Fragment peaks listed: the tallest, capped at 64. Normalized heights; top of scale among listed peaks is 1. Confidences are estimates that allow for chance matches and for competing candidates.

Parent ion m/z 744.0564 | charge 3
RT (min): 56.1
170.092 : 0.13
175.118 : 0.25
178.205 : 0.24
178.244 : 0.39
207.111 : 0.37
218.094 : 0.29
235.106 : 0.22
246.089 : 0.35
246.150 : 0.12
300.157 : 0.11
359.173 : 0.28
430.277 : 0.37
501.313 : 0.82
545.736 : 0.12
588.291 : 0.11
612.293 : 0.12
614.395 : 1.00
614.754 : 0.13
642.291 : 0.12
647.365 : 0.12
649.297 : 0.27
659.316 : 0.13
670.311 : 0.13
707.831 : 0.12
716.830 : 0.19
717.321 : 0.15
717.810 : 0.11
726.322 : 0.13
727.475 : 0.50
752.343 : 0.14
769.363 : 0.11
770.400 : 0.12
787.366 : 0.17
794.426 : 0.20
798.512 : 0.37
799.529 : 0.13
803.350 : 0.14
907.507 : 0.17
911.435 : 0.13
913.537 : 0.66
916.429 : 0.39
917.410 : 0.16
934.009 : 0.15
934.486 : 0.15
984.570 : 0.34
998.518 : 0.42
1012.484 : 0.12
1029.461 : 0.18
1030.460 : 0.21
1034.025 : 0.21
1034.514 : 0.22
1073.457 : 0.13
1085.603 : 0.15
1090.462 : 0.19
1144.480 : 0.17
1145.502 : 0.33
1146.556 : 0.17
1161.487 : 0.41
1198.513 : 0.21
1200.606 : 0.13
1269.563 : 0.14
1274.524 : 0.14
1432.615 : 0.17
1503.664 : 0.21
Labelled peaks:
ion	m/z
y1	175.12
y2	246.15
y4	430.28
y5	501.31
y6	614.40
y7	727.48
y8	798.51
y9	913.54
y10	984.57
y11	1085.60
y18++	934.01
y19++	998.52
y20++	1034.03
b2	235.11
b5	649.30
b7	803.35
b8	916.43
b10	1145.50
b12++	659.32
b13	1432.62
b13++	716.83
b14	1503.66
b14++	752.34
b9-H2O	1012.48
a2	207.11
Plausible peptides:
1. YAEERPGLNDTADALLAAIAR, 99%
Mods: none | Error: +3.8 ppm | Residues the ladder does not order: E4-R5, P6-G7, N9-D10, A18-I19

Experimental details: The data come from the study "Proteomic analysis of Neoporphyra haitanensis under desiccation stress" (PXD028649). The biological source of the sample is Pyropia haitanensis. The sample: material: thalli; treatment: desiccation to 5% relative water content. Digestion: trypsin. MS/MS on Orbitrap Fusion Lumos, fragmentation by HCD.